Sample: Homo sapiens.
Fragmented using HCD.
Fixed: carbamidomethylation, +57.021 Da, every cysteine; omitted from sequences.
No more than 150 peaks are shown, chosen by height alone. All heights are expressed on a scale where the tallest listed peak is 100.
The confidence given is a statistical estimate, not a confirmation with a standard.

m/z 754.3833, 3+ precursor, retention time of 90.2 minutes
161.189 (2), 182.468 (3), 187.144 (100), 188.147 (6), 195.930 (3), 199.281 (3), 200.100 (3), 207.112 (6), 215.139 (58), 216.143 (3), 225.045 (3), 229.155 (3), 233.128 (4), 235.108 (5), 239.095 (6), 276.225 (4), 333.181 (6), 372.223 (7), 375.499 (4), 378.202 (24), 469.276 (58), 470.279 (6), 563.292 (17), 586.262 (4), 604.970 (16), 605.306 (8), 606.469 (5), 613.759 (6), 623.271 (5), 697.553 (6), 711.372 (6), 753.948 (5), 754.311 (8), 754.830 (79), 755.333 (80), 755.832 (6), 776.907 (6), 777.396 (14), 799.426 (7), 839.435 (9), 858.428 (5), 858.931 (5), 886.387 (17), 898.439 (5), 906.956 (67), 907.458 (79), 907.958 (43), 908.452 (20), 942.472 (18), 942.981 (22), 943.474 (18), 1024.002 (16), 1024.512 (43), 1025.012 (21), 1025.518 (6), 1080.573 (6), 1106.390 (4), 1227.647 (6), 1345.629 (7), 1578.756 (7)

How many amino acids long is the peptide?
The peptide is 19 residues long.

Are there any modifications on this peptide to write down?
No, there is none to report.

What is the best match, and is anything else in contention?
1) TLYAPYSTHFQLQNQPPQK [0.99]

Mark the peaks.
[(187.144, "a2"), (188.147, "a2 isotope"), (207.112, "int. YA-CO"), (215.139, "b2"), (216.143, "b2 isotope"), (235.108, "int. YA"), (372.223, "y3"), (378.202, "b3"), (469.276, "y4"), (470.279, "y4 isotope"), (586.262, "int. PYSTH"), (711.372, "y6"), (839.435, "y7"), (858.428, "y14 2+"), (858.931, "y14 2+ isotope"), (898.439, "y15-NH3 2+"), (906.956, "y15 2+"), (907.458, "y15 2+ isotope"), (907.958, "y15 2+ 2nd isotope"), (908.452, "y15 2+ 3rd isotope"), (942.472, "y16 2+"), (942.981, "y16 2+ isotope"), (943.474, "y16 2+ 2nd isotope"), (1024.002, "y17 2+"), (1080.573, "y9"), (1227.647, "y10")]

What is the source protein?
Retinoic acid-induced protein 3 (GPRC5A, Q8NFJ5), residues 315 to 333.

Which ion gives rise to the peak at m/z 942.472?
The peak at m/z 942.472 comes from y16 2+, that is, the last 16 residues (APYSTHFQLQNQPPQK), charge 2+.

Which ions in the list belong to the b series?
b2 and b3.